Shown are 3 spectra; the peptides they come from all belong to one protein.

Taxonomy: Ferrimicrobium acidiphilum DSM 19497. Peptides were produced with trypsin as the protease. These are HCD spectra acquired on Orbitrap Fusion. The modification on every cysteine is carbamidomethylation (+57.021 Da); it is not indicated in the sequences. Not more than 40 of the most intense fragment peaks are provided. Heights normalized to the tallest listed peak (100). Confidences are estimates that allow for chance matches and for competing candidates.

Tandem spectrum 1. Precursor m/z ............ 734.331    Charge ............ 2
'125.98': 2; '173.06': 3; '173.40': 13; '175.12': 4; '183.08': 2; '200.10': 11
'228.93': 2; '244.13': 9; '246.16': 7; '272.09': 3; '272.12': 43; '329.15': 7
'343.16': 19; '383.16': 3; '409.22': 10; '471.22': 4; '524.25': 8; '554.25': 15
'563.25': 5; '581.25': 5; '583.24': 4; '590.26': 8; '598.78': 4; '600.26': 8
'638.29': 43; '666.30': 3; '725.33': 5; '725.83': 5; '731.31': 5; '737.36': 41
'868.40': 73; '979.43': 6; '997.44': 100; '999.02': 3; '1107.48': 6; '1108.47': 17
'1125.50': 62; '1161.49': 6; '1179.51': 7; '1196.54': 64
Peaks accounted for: [(175.12, "y(1) +R"), (246.16, "y(2) +A"), (409.22, "y(3) +Y"), (524.25, "y(4) +D"), (638.29, "y(5) +N"), (737.36, "y(6) +V"), (868.40, "y(7) +M"), (997.44, "y(8) +E"), (1125.50, "y(9) +Q"), (563.25, "y(9)(2+)"), (1196.54, "y(10) +A"), (598.78, "y(10)(2+)"), (173.06, "b(2) +DG"), (272.12, "b(3) +V"), (343.16, "b(4) +A"), (471.22, "b(5) +Q"), (600.26, "b(6) +E"), (731.31, "b(7) +M"), (979.43, "y(8)-18"), (1107.48, "y(9)-18"), (1108.47, "y(9)-17"), (554.25, "y(9)-18(2+)"), (1179.51, "y(10)-17"), (590.26, "y(10)-17(2+)"), (583.24, "b(6)-17"), (244.13, "a(3)"), (725.33, "precursor-18(2+)"), (200.10, "int(AQ)"), (329.15, "int(AQE)"), (725.83, "precursor-18(2+) iso1")]
Ranked matches:
- DGVAQEMVNDYAR 0.99

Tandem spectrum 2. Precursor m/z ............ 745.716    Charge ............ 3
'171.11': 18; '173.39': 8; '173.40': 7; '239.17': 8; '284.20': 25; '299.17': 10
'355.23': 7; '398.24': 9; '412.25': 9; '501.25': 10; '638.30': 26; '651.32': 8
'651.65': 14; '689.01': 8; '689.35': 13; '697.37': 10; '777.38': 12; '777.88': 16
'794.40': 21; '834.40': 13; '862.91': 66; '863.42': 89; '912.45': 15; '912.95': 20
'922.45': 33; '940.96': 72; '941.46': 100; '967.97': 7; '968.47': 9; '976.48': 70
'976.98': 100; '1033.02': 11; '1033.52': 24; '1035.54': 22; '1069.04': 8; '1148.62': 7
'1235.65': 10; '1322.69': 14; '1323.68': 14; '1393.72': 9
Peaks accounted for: [(501.25, "y(3) +YYR"), (638.30, "y(4) +H"), (794.40, "y(6) +GV"), (922.45, "y(7) +Q"), (1035.54, "y(8) +I"), (1148.62, "y(9) +L"), (1235.65, "y(10) +S"), (1322.69, "y(11) +S"), (1393.72, "y(12) +A"), (697.37, "y(12)(2+)"), (777.38, "y(13)(2+) +C"), (834.40, "y(14)(2+) +N"), (862.91, "y(15)(2+) +G"), (912.45, "y(16)(2+) +V"), (940.96, "y(17)(2+) +G"), (976.48, "y(18)(2+) +A"), (651.32, "y(18)(3+)"), (1033.02, "y(19)(2+) +I"), (689.01, "y(19)(3+)"), (171.11, "b(2) +VA"), (284.20, "b(3) +I"), (355.23, "b(4) +A"), (412.25, "b(5) +G"), (967.97, "y(18)-17(2+)"), (299.17, "int(IQG)"), (398.24, "int(IQGV)"), (651.65, "y(18)(3+) iso1"), (689.35, "y(19)(3+) iso1"), (777.88, "y(13)(2+) iso1"), (863.42, "y(15)(2+) iso1"), (912.95, "y(16)(2+) iso1"), (941.46, "y(17)(2+) iso1"), (968.47, "y(18)-17(2+) iso1"), (976.98, "y(18)(2+) iso1"), (1033.52, "y(19)(2+) iso1"), (1323.68, "y(11) iso1")]
Ranked matches:
- VAIAGVGNCASSLIQGVHYYR 0.99

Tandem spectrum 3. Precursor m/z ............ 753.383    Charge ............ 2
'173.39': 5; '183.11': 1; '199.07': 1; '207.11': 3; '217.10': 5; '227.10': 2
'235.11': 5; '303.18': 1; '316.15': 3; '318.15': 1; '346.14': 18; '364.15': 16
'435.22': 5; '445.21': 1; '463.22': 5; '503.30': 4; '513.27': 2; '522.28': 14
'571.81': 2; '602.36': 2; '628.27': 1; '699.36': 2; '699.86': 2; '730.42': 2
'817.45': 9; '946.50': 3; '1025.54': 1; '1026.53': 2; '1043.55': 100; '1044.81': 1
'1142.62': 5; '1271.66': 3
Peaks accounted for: [(303.18, "y(2) +QR"), (503.30, "y(4) +TV"), (602.36, "y(5) +V"), (730.42, "y(6) +Q"), (817.45, "y(7) +S"), (946.50, "y(8) +E"), (1043.55, "y(9) +P"), (522.28, "y(9)(2+)"), (1142.62, "y(10) +V"), (571.81, "y(10)(2+)"), (1271.66, "y(11) +E"), (235.11, "b(2) +FS"), (364.15, "b(3) +E"), (463.22, "b(4) +V"), (1025.54, "y(9)-18"), (1026.53, "y(9)-17"), (513.27, "y(9)-18(2+)"), (217.10, "b(2)-18"), (346.14, "b(3)-18"), (445.21, "b(4)-18"), (207.11, "a(2)"), (435.22, "a(4)"), (227.10, "int(PE)"), (316.15, "int(SEV)")]
Ranked matches:
- FSEVPESQVTVQR 0.99

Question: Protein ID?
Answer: Inositol-3-phosphate synthase (ino1, A0A0D8FT57).

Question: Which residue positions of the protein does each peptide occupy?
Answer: VAIAGVGNCASSLIQGVHYYR (6-26), FSEVPESQVTVQR (81-93), DGVAQEMVNDYAR (342-354).

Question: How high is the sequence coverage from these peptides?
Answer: They account for 47 of the protein's 357 residues (13%).